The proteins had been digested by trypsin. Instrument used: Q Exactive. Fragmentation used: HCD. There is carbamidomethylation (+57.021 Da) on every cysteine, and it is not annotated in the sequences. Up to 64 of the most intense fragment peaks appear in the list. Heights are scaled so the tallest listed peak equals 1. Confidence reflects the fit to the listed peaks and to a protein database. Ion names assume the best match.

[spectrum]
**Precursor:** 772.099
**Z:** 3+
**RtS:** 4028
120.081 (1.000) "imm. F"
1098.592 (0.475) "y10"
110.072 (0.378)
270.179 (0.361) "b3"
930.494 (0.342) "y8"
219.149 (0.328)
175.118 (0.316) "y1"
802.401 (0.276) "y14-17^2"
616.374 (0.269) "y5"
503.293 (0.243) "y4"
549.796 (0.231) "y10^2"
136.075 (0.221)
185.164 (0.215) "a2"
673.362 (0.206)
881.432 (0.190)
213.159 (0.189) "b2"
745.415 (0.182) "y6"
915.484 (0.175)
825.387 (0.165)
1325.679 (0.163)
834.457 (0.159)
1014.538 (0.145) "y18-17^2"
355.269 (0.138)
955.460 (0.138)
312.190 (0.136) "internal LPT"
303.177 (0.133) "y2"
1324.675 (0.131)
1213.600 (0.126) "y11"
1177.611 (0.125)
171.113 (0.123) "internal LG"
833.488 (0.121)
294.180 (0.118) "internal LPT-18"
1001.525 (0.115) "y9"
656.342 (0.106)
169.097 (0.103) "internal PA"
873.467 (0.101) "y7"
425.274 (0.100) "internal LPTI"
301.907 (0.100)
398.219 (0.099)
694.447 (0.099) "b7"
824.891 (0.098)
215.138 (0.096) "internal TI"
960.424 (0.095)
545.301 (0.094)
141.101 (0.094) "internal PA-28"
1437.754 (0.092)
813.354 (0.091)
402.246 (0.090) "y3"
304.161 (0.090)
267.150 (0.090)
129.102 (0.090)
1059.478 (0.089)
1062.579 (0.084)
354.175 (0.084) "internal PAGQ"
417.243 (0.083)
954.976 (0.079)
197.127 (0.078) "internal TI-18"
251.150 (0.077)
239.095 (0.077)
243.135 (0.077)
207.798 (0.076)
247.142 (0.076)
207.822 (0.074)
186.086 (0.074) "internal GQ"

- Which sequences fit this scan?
  * VLGLPTILFFDPAGQELTVQR | almost certain, 99%

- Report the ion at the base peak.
  It is imm. F at m/z 120.081: the immonium ion of phenylalanine.

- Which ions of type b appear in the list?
  b2, b3 and b7.

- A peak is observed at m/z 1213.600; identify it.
  The peak at m/z 1213.600 comes from y11, that is, the last 11 residues (DPAGQELTVQR), charge 1+.